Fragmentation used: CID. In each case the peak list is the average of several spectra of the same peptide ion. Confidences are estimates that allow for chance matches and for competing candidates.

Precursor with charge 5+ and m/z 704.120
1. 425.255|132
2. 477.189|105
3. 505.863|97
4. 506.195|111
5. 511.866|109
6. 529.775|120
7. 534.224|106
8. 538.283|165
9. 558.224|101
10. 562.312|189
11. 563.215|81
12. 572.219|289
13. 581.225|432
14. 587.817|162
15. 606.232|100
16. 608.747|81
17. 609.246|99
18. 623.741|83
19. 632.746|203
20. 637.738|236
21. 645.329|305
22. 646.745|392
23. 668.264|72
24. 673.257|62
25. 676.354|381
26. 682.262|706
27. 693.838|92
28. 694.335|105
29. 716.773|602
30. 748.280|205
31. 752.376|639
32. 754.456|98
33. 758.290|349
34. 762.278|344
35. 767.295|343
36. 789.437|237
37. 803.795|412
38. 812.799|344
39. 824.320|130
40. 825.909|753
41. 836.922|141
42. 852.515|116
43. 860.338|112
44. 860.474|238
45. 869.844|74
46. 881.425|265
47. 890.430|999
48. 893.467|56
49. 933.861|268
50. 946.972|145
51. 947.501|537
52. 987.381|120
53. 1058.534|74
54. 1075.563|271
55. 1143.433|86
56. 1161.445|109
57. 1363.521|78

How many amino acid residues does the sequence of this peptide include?
30 residues in total.

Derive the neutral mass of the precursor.
3515.564 Da. Working: subtract the proton mass 1.00728 from the m/z, then multiply by 5.

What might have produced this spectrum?
ADSFHHEYSSMAC[Carbamidomethyl]TIEFVDDVQSAINHIHR (confidence 0.99)

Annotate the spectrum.
425.255 = y(3), 477.189 = int FVDD, 529.775 = y(9)-NH3^2, 538.283 = y(9)^2, 558.224 = b(5), 562.312 = y(4), 572.219 = b(10)-H2O^2, 581.225 = b(10)^2, 587.817 = y(10)^2, 637.738 = b(11)-H2O^2, 645.329 = y(11)^2, 646.745 = b(11)^2, 673.257 = b(12)-H2O^2, 676.354 = y(5), 682.262 = b(12)^2, 693.838 = y(12)-H2O^2, 694.335 = y(12)-NH3^2, 752.376 = y(13)^2, 762.278 = b(13)^2, 789.437 = y(6), 803.795 = b(14)-H2O^2, 812.799 = b(14)^2, 824.320 = b(7), 825.909 = y(14)^2, 860.338 = b(15)-H2O^2, 860.474 = y(7), 881.425 = y(15)-H2O^2, 890.430 = y(15)^2, 933.861 = b(16)^2, 946.972 = y(16)^2, 947.501 = y(8), 987.381 = b(8), 1058.534 = y(9)-NH3, 1075.563 = y(9), 1143.433 = b(10)-H2O, 1161.445 = b(10), 1363.521 = b(12)

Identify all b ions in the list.
b5, b7, b8, b10, b11, b12, b13, b14 and b16.